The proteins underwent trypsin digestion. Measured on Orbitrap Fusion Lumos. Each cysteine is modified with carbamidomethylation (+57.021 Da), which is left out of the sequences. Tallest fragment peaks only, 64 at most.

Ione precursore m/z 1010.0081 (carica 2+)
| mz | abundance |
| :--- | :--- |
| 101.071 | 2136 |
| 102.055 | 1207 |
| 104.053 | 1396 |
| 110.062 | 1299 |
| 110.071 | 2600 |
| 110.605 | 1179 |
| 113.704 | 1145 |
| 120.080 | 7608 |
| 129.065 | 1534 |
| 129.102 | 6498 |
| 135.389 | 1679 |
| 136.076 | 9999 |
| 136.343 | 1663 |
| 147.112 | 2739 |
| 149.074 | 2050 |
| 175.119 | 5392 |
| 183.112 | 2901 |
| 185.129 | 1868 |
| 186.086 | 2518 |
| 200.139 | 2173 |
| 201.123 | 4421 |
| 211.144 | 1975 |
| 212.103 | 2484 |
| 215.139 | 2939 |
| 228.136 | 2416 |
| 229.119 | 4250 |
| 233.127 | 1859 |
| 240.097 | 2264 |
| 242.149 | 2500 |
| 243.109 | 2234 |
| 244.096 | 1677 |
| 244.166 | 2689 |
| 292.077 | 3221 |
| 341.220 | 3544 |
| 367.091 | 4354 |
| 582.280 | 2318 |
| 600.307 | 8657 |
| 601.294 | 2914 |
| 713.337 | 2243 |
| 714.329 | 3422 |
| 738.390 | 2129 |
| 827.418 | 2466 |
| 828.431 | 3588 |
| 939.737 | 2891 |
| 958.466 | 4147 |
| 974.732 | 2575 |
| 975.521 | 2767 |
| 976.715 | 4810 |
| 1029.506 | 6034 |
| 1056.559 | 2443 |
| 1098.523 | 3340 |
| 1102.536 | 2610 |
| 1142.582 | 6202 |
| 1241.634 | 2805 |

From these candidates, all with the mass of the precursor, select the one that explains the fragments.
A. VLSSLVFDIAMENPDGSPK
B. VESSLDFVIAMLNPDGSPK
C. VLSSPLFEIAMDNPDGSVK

VESSLDFVIAMLNPDGSPK, listed as B.

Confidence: almost certain, 99%
Ions assigned:
y6: 600.307
imm F: 120.080
y1-H2O: 129.102
y11: 1142.582
y10: 1029.506
a2: 201.123
b2: 229.119
y9: 958.466
y7: 714.329
y12: 1241.634
y1: 147.112
y2: 244.166
y8: 827.418
y6-H2O: 582.280
imm M: 104.053
imm E: 102.055